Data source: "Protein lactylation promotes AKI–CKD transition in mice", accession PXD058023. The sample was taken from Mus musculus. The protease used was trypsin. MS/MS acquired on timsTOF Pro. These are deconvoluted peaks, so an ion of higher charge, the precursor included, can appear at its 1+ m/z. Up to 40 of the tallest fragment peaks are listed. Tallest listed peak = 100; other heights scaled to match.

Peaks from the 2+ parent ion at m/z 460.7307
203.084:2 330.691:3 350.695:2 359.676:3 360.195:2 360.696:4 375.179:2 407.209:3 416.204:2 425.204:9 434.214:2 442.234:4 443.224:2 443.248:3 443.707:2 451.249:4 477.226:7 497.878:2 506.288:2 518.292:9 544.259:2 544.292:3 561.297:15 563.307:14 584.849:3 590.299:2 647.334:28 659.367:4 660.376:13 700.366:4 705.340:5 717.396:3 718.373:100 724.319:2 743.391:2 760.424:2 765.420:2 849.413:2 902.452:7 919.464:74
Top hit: AMAEEK[+86.0368]R
Confidence: 90%
Error: +3.8 ppm
Share of listed intensity explained: 45%
Bond coverage: 4 of 6
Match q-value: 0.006
Protein: Transport and Golgi organization protein 1 homolog (Mia3, Q8BI84)
Protein positions: 1638-1644
Species: Mus musculus
Observed mass: 919.447 Da
Residues whose order the peaks leave open: E5-R7
Labelled peaks: 203.084 -> b2 | 416.204 -> y6-H2O²⁺ | 425.204 -> y6²⁺ | 518.292 -> y3 | 544.259 -> int(AEEK[+86.0368]) | 647.334 -> y4 | 700.366 -> y5-H2O | 718.373 -> y5 | 849.413 -> y6